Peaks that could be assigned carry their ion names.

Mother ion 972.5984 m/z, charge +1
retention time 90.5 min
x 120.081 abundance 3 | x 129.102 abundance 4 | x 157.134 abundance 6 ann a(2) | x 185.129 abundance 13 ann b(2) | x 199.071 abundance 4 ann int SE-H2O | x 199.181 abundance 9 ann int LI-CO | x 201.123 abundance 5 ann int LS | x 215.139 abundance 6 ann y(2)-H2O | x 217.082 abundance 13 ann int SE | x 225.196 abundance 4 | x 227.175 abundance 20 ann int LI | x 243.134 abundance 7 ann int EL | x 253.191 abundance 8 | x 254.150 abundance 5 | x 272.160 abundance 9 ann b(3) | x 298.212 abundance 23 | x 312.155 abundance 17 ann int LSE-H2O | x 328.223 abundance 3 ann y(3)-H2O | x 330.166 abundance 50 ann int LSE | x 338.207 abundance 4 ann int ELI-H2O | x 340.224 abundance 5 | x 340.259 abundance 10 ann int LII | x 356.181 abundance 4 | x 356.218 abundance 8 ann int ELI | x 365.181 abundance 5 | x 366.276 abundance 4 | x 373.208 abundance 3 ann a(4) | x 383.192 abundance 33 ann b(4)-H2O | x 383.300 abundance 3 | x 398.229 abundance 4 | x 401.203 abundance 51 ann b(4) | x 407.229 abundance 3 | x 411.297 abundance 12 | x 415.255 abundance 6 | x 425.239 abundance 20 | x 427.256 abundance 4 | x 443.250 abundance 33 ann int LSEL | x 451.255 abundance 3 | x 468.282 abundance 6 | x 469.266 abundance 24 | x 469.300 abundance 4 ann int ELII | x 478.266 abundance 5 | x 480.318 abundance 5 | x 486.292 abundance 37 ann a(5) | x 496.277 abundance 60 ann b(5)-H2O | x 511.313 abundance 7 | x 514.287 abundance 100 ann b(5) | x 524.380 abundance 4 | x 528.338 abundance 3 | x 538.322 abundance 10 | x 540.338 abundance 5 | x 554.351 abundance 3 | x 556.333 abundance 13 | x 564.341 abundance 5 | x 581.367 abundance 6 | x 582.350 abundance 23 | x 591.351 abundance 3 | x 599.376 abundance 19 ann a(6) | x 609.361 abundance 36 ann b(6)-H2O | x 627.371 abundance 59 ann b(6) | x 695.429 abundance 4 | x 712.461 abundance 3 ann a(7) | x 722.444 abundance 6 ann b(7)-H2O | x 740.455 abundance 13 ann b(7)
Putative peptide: ALSELIILT (confident)
PTMs: none
Molecular formula: C45H81N9O14
Precursor mass error: +0.8 ppm
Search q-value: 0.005
Neutral mass: 971.591 Da
Residues whose order the peaks leave open: A1-L2, L8-T9

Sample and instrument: In terms of species, the sample is from Homo sapiens. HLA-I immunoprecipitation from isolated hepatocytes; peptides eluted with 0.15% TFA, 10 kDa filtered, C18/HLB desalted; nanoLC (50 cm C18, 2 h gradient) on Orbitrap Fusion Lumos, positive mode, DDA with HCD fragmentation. Recorded for this sample: extract: HLA-I bound peptides (immunoprecipitation). No enzymatic digestion preceded the measurement of these peptides. How were the spectra acquired? On Orbitrap Fusion Lumos, using HCD.